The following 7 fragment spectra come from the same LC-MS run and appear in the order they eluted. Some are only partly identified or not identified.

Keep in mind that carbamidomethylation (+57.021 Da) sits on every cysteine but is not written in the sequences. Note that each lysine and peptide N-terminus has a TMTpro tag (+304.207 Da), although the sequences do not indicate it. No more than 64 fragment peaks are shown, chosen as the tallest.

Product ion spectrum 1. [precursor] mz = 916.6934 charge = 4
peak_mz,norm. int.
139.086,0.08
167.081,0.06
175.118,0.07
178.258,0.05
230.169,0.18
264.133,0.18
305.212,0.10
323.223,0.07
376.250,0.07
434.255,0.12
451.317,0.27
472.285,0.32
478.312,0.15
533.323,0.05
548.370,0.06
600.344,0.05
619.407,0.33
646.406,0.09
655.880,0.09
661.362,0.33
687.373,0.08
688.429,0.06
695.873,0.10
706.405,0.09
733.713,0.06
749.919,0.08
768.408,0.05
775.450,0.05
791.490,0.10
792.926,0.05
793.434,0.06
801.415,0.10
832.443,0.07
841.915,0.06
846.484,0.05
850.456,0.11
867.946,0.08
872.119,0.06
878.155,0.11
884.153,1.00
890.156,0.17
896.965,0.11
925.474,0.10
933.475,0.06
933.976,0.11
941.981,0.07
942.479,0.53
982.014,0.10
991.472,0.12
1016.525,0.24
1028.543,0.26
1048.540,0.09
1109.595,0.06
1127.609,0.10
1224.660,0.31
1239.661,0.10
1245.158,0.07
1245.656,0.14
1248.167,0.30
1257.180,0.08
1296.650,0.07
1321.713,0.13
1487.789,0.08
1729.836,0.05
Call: AFKPEETSSNS[Phospho]DPPS[Phospho]PPVLNNSQPLSR
Confidence: probable
Precursor error: -1.9 ppm
Stretches of unproven order: F2-K3, P4-E6, S11-D12, P13-S15, L19-N20, P24-S26
Interpreted peaks: 175.118 = y1; 305.212 = intact tag; 376.250 = b1; 472.285 = y4; 478.312 = b3++; 600.344 = y5; 655.880 = b6++; 661.362 = y12++; 687.373 = y6; 695.873 = y13-H3PO4++; 706.405 = b7++; 749.919 = b8++; 792.926 = y15-H3PO4++; 793.434 = b9++; 801.415 = y7; 841.915 = y15++; 850.456 = b10++; 942.479 = b12-H3PO4++; 991.472 = b12++; 1028.543 = y9; 1109.595 = y10-H2O; 1127.609 = y10; 1224.660 = y11; 1321.713 = y12; 1487.789 = y14-H3PO4

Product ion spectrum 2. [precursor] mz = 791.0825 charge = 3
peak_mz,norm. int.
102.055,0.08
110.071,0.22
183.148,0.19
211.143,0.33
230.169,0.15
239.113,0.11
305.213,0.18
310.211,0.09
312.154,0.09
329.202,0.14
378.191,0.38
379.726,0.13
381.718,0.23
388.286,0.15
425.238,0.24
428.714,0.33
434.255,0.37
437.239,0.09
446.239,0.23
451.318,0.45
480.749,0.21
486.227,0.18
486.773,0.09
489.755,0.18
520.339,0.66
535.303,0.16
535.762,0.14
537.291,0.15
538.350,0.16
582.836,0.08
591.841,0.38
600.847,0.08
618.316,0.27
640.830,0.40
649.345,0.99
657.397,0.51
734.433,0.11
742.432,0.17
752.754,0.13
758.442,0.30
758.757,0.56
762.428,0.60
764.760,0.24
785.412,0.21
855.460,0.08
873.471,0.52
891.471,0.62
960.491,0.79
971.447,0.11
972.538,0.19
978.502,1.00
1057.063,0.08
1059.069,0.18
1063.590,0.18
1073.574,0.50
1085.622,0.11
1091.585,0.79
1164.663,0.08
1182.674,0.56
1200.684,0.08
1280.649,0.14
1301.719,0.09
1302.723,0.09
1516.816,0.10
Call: ETNLESLPLVDTHS[Phospho]K
Confidence: secure
Precursor error: -3.0 ppm
Stretches of unproven order: P8-L9
Interpreted peaks: 102.055 = imm. E; 110.071 = imm. H; 183.148 = LP-CO internal; 211.143 = LP internal; 239.113 = TH internal; 305.213 = intact tag; 310.211 = PLV internal; 329.202 = y3-H3PO4++; 378.191 = y3++; 379.726 = y4-H3PO4++; 425.238 = PLVD internal; 428.714 = y4++; 434.255 = b1; 437.239 = y5-H3PO4++; 451.318 = y1; 486.227 = y5++; 486.773 = y6-H3PO4++; 520.339 = y2-H3PO4; 535.303 = b2; 535.762 = y6++; 591.841 = y8-H3PO4++; 618.316 = y2; 640.830 = y8++; 649.345 = b3; 657.397 = y3-H3PO4; 734.433 = a4; 758.442 = y4-H3PO4; 762.428 = b4; 785.412 = parent-NH3+++; 891.471 = b5; 960.491 = b6-H2O; 971.447 = y5; 972.538 = y6-H3PO4; 978.502 = b6; 1063.590 = a7; 1073.574 = b7-H2O; 1085.622 = y7-H3PO4; 1091.585 = b7; 1182.674 = y8-H3PO4; 1280.649 = y8; 1301.719 = b9; 1302.723 = b9 isotope

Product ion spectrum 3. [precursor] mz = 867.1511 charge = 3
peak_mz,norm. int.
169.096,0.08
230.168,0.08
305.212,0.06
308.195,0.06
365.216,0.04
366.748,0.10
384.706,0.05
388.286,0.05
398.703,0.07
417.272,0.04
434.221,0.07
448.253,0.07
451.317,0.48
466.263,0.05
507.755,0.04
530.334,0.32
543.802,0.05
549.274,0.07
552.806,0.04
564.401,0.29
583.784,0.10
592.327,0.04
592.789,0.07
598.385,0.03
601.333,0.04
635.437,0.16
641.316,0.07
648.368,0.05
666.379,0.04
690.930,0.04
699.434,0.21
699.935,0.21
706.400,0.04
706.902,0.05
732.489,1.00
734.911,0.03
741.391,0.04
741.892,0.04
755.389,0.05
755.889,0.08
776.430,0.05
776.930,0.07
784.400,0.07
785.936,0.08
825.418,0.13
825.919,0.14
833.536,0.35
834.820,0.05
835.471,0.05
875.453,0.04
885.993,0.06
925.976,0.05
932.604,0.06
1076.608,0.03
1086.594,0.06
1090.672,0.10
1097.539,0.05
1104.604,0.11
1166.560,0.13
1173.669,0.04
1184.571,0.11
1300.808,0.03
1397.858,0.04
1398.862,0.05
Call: RS[Phospho]PAAFTSPPIGTVTPALK
Confidence: probable
Precursor error: -4.5 ppm
Stretches of unproven order: R1-A4, T7-S8, P10-I11, G12-T13
Interpreted peaks: 169.096 = PA internal; 305.212 = intact tag; 308.195 = PPI internal; 365.216 = PPIG internal; 366.748 = y4++; 398.703 = b4++; 417.272 = y5++; 434.221 = b5++; 451.317 = y1; 466.263 = PPIGT internal; 507.755 = b6++; 530.334 = b2-H3PO4; 549.274 = b7-H2O++; 552.806 = b8-H3PO4++; 564.401 = y2; 592.789 = b8-H2O++; 601.333 = b9-H3PO4++; 635.437 = y3; 641.316 = b9-H2O++; 699.434 = y11++; 699.935 = y11++ isotope; 706.400 = b11-H3PO4++; 706.902 = b11-H3PO4++ isotope; 732.489 = y4; 734.911 = b12-H3PO4++; 755.389 = b11++; 755.889 = b11++ isotope; 825.418 = b13-H2O++; 825.919 = b13-H2O++ isotope; 833.536 = y5; 932.604 = y6; 1090.672 = y8; 1097.539 = b7-H2O; 1104.604 = b8-H3PO4; 1184.571 = b8-H2O; 1300.808 = y10; 1397.858 = y11; 1398.862 = y11 isotope

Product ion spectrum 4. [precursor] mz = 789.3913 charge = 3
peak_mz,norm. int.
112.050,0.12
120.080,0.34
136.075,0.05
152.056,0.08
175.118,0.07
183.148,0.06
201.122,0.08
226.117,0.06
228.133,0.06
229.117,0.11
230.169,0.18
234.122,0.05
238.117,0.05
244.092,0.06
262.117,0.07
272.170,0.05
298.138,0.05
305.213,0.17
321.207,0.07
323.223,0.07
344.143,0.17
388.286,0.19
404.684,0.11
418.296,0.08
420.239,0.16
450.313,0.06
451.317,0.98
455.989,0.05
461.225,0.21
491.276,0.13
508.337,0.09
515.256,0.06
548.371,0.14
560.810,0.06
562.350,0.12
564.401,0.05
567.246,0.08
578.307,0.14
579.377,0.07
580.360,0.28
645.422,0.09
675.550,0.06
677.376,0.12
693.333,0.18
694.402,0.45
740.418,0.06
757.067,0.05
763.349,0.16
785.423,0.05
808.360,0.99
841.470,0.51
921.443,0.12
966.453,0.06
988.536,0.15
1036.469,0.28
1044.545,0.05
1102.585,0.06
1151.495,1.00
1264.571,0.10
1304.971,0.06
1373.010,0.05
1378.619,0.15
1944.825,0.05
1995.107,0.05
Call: DASDDLDDLNFFNQ[Deamidated]K
Confidence: probable
Precursor error: -2.1 ppm
Stretches of unproven order: none
Interpreted peaks: 120.080 = imm. F; 201.122 = DL-CO internal; 228.133 = LN internal; 229.117 = DL internal; 234.122 = NF-CO internal; 244.092 = NQ[Deamidated] internal; 262.117 = NF internal; 305.213 = intact tag; 344.143 = DDL internal; 420.239 = b1; 451.317 = y1; 491.276 = b2; 562.350 = y2-H2O; 578.307 = b3; 580.360 = y2; 677.376 = y3-NH3; 693.333 = b4; 694.402 = y3; 808.360 = b5; 841.470 = y4; 921.443 = b6; 988.536 = y5; 1036.469 = b7; 1102.585 = y6; 1151.495 = b8; 1264.571 = b9; 1378.619 = b10

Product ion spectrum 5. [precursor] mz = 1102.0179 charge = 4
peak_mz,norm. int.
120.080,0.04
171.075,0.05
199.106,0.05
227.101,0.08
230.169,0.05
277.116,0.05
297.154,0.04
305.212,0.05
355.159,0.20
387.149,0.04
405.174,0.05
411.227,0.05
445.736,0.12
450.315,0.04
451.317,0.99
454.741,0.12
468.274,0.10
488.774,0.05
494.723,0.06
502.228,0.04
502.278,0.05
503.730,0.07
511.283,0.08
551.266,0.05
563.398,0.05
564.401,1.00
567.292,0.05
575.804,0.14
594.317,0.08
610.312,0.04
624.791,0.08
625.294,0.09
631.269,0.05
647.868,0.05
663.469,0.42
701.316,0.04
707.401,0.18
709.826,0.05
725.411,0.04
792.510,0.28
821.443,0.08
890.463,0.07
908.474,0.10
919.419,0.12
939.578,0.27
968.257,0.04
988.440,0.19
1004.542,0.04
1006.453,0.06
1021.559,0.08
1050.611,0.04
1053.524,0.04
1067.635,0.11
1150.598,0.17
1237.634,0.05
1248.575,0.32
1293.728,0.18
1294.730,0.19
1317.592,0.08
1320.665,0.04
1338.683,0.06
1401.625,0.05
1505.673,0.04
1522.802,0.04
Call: YGS[Phospho]LNSLESTSSSGIGSYSTQM[Oxidation]SGTDNPEQFEVLK
Confidence: secure
Precursor error: -1.5 ppm
Stretches of unproven order: G2-N5, L7-E8, S9-T25, D26-N27, P28-E29
Interpreted peaks: 120.080 = imm. F; 199.106 = PE-CO internal; 227.101 = PE internal; 277.116 = FE internal; 305.212 = intact tag; 355.159 = PEQ internal; 405.174 = EQF internal; 451.317 = y1; 468.274 = b1; 502.228 = PEQF internal; 564.401 = y2; 594.317 = b3-H3PO4; 631.269 = PEQFE internal; 663.469 = y3; 707.401 = b4-H3PO4; 792.510 = y4; 821.443 = b5-H3PO4; 908.474 = b6-H3PO4; 919.419 = b5; 939.578 = y5; 988.440 = b6-H2O; 1006.453 = b6; 1021.559 = b7-H3PO4; 1050.611 = y6-NH3; 1067.635 = y6; 1150.598 = b8-H3PO4; 1237.634 = b9-H3PO4; 1248.575 = b8; 1293.728 = y8; 1294.730 = y8 isotope; 1317.592 = b9-H2O; 1338.683 = b10-H3PO4; 1505.673 = b11-H2O; 1522.802 = y10

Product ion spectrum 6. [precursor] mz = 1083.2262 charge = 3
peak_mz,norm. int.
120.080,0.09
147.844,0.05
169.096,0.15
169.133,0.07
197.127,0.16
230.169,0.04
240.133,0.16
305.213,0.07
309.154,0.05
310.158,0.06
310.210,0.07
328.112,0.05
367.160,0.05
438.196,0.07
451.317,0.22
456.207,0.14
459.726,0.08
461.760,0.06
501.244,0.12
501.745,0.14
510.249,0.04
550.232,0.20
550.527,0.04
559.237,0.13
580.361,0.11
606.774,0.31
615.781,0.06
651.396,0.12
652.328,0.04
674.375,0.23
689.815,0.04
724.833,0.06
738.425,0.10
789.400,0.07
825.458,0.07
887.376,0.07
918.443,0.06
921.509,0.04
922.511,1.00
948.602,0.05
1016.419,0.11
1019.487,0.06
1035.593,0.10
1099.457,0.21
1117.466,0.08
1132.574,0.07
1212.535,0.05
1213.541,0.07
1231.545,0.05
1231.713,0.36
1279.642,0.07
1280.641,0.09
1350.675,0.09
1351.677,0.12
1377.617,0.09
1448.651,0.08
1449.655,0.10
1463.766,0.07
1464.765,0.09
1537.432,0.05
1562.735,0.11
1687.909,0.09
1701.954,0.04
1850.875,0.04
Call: GSGS[Phospho]VDETLFALPAASEPVIPSSAEK
Confidence: favoured
Alternatives: GS[Phospho]GSVDETLFALPAASEPVIPSSAEK (outside chance)
Interpreted peaks (best match): 120.080 = imm. F; 169.096 = PA internal; 169.133 = PV-CO internal; 197.127 = PV internal; 240.133 = PAA internal; 305.213 = intact tag; 310.210 = PVI internal; 451.317 = y1; 456.207 = PAASE internal; 461.760 = y6++; 580.361 = y2; 651.396 = y3; 674.375 = b5-H3PO4; 738.425 = y4; 789.400 = b6-H3PO4; 825.458 = y5; 887.376 = b6; 918.443 = b7-H3PO4; 922.511 = y6; 1016.419 = b7; 1019.487 = b8-H3PO4; 1035.593 = y7; 1099.457 = b8-H2O; 1117.466 = b8; 1132.574 = b9-H3PO4; 1212.535 = b9-H2O; 1231.713 = y9; 1279.642 = b10-H3PO4; 1280.641 = b10-H3PO4 isotope; 1350.675 = b11-H3PO4; 1351.677 = b11-H3PO4 isotope; 1377.617 = b10; 1448.651 = b11; 1449.655 = b11 isotope; 1463.766 = b12-H3PO4; 1464.765 = b12-H3PO4 isotope

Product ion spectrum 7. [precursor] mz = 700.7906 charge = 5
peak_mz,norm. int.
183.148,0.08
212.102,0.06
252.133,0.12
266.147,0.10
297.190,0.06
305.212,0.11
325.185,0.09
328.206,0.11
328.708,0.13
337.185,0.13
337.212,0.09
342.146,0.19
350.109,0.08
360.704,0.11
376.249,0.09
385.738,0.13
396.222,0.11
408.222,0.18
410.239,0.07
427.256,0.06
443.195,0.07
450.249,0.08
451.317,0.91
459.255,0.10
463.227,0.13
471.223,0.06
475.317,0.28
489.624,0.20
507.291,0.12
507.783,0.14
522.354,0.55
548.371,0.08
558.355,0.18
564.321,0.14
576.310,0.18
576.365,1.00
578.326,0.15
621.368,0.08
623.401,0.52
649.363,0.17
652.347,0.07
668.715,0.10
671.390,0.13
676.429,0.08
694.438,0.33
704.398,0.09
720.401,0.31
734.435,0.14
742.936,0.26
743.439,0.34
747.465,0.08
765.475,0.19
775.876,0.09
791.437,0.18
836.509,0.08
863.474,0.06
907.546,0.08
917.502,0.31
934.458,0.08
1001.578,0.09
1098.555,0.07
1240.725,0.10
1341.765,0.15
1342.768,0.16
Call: AVTPPM[Oxidation]PLLTPAT[Phospho]PGGLPPAAAVAAAAATAK selected as M+1
Confidence: probable
Stretches of unproven order: P4-M6, P7-L9, P11-L17, P18-A24
Interpreted peaks: 212.102 = PGG internal; 266.147 = PPA internal; 305.212 = intact tag; 325.185 = PGGL internal; 337.185 = PPAA internal; 342.146 = PPM[Oxidation] internal; 350.109 = PAT[Phospho] internal; 376.249 = b1; 408.222 = PPAAA internal; 410.239 = PAAAV internal; 443.195 = TPPM[Oxidation] internal; 451.317 = y1; 475.317 = b2; 507.291 = PPAAAV internal; 522.354 = y2; 548.371 = a3; 558.355 = b3-H2O; 576.365 = b3; 623.401 = y3; 676.429 = y4-H2O; 694.438 = y4; 742.936 = y14++; 743.439 = y14++ isotope; 747.465 = y5-H2O; 765.475 = y5; 836.509 = y6; 907.546 = y7; 917.502 = b6; 1240.725 = b9; 1341.765 = b10; 1342.768 = b10 isotope

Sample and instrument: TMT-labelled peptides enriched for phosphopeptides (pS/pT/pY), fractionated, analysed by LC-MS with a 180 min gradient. Conditions of this sample: fraction: 1. Cleavage enzyme: trypsin. Fragmentation: HCD.